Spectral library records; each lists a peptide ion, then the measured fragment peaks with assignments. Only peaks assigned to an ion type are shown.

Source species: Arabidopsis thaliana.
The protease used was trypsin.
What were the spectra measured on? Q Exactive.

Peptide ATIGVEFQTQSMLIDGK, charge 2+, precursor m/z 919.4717
• 129.1024 ... 725 "y1-H2O"
• 157.0973 ... 202 "internal-GV"
• 173.0919 ... 304 "b2"
• 187.1438 ... 197 "internal-TI-CO"
• 197.1282 ... 129 "internal-TI-H2O"
• 204.1346 ... 766 "y2"
• 212.1024 ... 124 "internal-QT-H2O"
• 215.1399 ... 56 "internal-TI"
• 230.1138 ... 173 "internal-QT"
• 268.1662 ... 253 "b3-H2O"
• 272.1584 ... 219 "internal-TIG"
• 286.1396 ... 181 "internal-GVE"
• 319.1615 ... 999 "y3"
• 325.1871 ... 119 "b4-H2O"
• 332.1624 ... 114 "internal-SML"
• 343.1971 ... 637 "b4"
• 432.2459 ... 476 "y4"
• 545.3290 ... 572 "y5"
• 676.3666 ... 307 "y6"
• 763.4054 ... 495 "y7"
• 891.4763 ... 365 "y8"
• 974.4921 ... 53 "y9-H2O"
• 992.5064 ... 701 "y9"
• 1103.5531 ... 146 "y10-NH3"
• 1267.6423 ... 334 "y11"
• 1396.6873 ... 214 "y12"
• 1552.7548 ... 53 "y14"
Estimated confidence: very high, 99%